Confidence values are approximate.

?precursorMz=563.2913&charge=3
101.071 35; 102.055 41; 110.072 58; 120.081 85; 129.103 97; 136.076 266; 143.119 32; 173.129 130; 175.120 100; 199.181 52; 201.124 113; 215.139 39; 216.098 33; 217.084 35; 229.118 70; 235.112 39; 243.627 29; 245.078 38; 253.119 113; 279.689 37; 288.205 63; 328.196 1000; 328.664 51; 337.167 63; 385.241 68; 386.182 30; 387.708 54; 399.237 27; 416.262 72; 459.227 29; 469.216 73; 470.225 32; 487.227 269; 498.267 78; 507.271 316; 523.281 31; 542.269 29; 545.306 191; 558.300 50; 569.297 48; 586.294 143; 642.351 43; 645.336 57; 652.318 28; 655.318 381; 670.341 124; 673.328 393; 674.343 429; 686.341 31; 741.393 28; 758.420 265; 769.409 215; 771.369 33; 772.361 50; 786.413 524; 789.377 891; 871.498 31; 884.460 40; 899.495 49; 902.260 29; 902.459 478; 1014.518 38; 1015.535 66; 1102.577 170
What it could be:
1. RDNTVSIIDEEQLR	99%
Modifications: none
Elemental formula: C69H118N22O27
Matched intensity: 63%
Backbone bonds with an ion: 11 of 13
Observed mass: 1686.852 Da
Stretches of unproven order: R1-N3
Labelled peaks: 101.071 -> imm. Q | 102.055 -> imm. E | 173.129 -> int TV-CO | 175.120 -> y1 | 201.124 -> int TV | 216.098 -> int NT | 217.084 -> int DE-CO | 229.118 -> int ID | 235.112 -> b4-H2O++ | 245.078 -> int DE | 288.205 -> y2 | 337.167 -> b6++ | 386.182 -> b3 | 399.237 -> y3-NH3 | 416.262 -> y3 | 469.216 -> b4-H2O | 487.227 -> b4 | 545.306 -> y4 | 558.300 -> a5 | 586.294 -> b5 | 645.336 -> a6 | 655.318 -> b6-H2O | 673.328 -> b6 | 674.343 -> y5 | 758.420 -> a7 | 771.369 -> y6-H2O | 786.413 -> b7 | 789.377 -> y6 | 871.498 -> a8 | 899.495 -> b8 | 902.459 -> y7 | 1014.518 -> b9 | 1015.535 -> y8 | 1102.577 -> y9

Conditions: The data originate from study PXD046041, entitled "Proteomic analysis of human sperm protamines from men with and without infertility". The sample analysed here came from Homo sapiens. Experimental condition: material: sperm; extract: acid-extracted protamines, gel bands of protamine 1 and 2. Peptides were generated by digestion with trypsin. Analysis was carried out on Orbitrap Fusion Lumos.